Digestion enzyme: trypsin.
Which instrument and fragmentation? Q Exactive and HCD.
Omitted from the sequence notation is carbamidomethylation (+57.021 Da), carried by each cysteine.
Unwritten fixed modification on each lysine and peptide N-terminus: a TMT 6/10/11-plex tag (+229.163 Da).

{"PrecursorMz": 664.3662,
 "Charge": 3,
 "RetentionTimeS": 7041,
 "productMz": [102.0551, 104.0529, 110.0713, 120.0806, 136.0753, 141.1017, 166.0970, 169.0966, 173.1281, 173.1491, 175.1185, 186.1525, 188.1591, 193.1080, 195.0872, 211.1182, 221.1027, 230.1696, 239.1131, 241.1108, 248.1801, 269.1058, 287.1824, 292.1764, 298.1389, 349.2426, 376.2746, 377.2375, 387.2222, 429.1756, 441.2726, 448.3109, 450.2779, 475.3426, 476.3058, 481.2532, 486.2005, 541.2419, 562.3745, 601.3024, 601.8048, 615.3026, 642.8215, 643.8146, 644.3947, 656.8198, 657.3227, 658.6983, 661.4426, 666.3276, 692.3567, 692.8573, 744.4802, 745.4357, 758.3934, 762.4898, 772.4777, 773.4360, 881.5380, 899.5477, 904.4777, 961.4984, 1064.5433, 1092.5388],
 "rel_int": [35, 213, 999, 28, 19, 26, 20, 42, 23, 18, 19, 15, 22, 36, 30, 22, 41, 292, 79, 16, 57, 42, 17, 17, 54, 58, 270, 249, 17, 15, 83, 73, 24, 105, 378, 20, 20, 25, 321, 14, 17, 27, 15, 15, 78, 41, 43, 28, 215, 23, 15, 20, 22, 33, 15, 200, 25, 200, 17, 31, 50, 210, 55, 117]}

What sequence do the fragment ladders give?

Taking the precursor at m/z 664.3662 with its charge of 3+, we get a neutral mass of 1990.077 Da.

y series, read from the C-terminus, beginning at water plus a proton (19.018):
y1 376.2746: +357.2568 = K(+229.16)
y2 475.3426: +99.0680 = V
y3 562.3745: +87.0319 = S
y4 661.4426: +99.0681 = V
y5 762.4898: +101.0472 = T
y6 899.5477: +137.0579 = H
Step from the last y ion to MH+: 1091.54 = a stretch that the mass alone does not identify

b series from the N-terminal end, starting value H+ (1.007):
b1 377.2375: +376.2302 = F with the terminal +229.16
b2 476.3058: +99.0683 = V
b4 644.3947: +168.0889 = a gap that could be A + P
b5 773.4360: +129.0413 = E
b6 904.4777: +131.0417 = M
b7 961.4984: +57.0207 = G
b8 1092.5388: +131.0404 = M

That gives FV[gap 168.0889]EMGMHTVSVK; these steps do not settle the rest.

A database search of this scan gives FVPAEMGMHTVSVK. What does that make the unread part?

Gap 168.0889 -> PA (168.090)
The whole peptide comes to 1990.079 Da, against 1990.077 measured.

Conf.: 99%
Annotation:
376.2746  y1+
475.3426  y2+
562.3745  y3+
661.4426  y4+
762.4898  y5+
899.5477  y6+
450.2779  y6++
758.3934  y12++
377.2375  b1+
476.3058  b2+
644.3947  b4+
773.4360  b5+
904.4777  b6+
961.4984  b7+
1092.5388  b8+
615.3026  b9++
744.4802  y5-H2O+
881.5380  y6-H2O+
441.2726  y6-H2O++
656.8198  b10-H2O++
349.2426  a1+
448.3109  a2+
1064.5433  a8+
141.1017  int PA-CO
169.0966  int PA
211.1182  int HT-CO
221.1027  int HT-H2O
239.1131  int HT
241.1108  int MH-CO
269.1058  int MH
298.1389  int PAE
387.2222  int TVSV
429.1756  int PAEM
486.2005  int PAEMG
102.0551  imm E
104.0529  imm M
110.0713  imm H
120.0806  imm F
230.1696  whole tag
657.3227  b10-H2O++ 13C